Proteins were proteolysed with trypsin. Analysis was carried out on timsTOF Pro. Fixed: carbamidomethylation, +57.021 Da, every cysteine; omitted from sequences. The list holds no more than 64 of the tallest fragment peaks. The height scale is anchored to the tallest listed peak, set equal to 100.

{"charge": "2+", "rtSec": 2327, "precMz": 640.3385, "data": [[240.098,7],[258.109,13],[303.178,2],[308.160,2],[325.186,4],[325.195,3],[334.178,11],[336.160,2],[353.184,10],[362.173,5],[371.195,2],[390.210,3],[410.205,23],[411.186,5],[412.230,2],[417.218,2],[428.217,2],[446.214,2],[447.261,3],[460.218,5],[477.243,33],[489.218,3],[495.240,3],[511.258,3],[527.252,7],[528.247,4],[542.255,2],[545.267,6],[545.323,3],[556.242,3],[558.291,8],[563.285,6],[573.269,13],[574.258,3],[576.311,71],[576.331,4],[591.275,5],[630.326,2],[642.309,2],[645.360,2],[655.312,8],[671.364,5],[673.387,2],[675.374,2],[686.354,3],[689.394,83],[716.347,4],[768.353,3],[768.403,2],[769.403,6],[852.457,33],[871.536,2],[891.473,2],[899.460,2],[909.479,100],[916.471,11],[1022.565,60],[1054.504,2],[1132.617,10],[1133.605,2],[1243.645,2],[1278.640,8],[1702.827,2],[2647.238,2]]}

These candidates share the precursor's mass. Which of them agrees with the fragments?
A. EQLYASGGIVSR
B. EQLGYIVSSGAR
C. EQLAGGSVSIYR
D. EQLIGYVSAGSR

Select B (EQLGYIVSSGAR).

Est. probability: 0.99
What each peak is:
b2-18: 240.098
b2: 258.109
y3: 303.178
internal-LGY: 334.178
b3-18: 353.184
b3: 371.195
y4: 390.210
b4-18: 410.205
b4-17: 411.186
b4: 428.217
internal-LGYI: 447.261
y5-17: 460.218
y5: 477.243
a5: 563.285
b5-18: 573.269
y6: 576.311
b5: 591.275
b6-18: 686.354
y7: 689.394
y8: 852.457
y9-18: 891.473
y9: 909.479
y10: 1022.565
y11-18: 1132.617
y11-17: 1133.605